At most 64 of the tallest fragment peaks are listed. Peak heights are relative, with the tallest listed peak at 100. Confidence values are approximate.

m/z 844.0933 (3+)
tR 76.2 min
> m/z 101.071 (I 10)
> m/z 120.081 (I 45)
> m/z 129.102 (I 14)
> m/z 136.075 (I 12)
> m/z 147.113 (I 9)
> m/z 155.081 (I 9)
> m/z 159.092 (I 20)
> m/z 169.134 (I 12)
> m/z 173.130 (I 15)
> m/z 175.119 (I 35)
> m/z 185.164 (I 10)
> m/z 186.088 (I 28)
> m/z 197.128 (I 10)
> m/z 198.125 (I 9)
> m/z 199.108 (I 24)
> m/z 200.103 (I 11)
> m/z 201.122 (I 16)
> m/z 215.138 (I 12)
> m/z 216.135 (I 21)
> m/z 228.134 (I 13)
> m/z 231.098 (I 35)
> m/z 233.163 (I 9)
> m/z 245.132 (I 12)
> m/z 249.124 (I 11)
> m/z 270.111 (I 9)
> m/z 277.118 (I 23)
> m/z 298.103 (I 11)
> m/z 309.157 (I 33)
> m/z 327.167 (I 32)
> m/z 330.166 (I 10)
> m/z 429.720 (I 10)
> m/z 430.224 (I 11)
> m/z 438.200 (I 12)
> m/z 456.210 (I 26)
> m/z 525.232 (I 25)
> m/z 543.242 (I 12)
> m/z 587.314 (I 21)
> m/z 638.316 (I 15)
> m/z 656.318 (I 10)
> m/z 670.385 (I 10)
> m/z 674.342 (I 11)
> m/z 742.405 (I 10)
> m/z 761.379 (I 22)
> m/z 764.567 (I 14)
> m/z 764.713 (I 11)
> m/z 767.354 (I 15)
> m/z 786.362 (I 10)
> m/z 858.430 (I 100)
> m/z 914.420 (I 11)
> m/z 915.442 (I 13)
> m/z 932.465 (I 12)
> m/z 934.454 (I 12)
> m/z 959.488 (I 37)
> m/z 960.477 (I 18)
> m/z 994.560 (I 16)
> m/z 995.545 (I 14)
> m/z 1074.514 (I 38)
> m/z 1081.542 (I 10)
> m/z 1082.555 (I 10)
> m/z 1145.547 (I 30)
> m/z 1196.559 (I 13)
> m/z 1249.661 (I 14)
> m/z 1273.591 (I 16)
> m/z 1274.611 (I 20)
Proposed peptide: [Formyl]-IGQESLEFILVQADTPSSPSIDR (confidence 0.85)
PTMs: formylation on the N-terminus
Molecular formula: C110H176N28O40
Calculated mass: 2529.2599 Da
Intensity explained: 63%
Cleavages seen: 14 of 22
Observed mass: 2529.258 Da
Order not shown by the fragments: I1-G2, E7-V11, P19-D22
What each peak is:
imm(Q)	101.071
imm(F)	120.081
internal SL-CO	173.130
y1	175.119
internal GQ	186.088
b2	199.108
internal QA	200.103
internal SL	201.122
internal VQ	228.134
internal EF-CO	249.124
internal EF	277.118
b3-H2O	309.157
b3	327.167
internal ESL	330.166
y8²⁺	429.720
y8²⁺ iso1	430.224
b4-H2O	438.200
b4	456.210
b5-H2O	525.232
b5	543.242
y5	587.314
b6-H2O	638.316
b6	656.318
y6	674.342
y7	761.379
b7-H2O	767.354
y8	858.430
b8-H2O	914.420
y9	959.488
y10	1074.514
y11	1145.547
y12	1273.591

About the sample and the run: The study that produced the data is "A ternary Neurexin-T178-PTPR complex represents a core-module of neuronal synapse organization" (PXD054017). Species in the dataset: Mus musculus and Rattus norvegicus. Digestion protease: trypsin.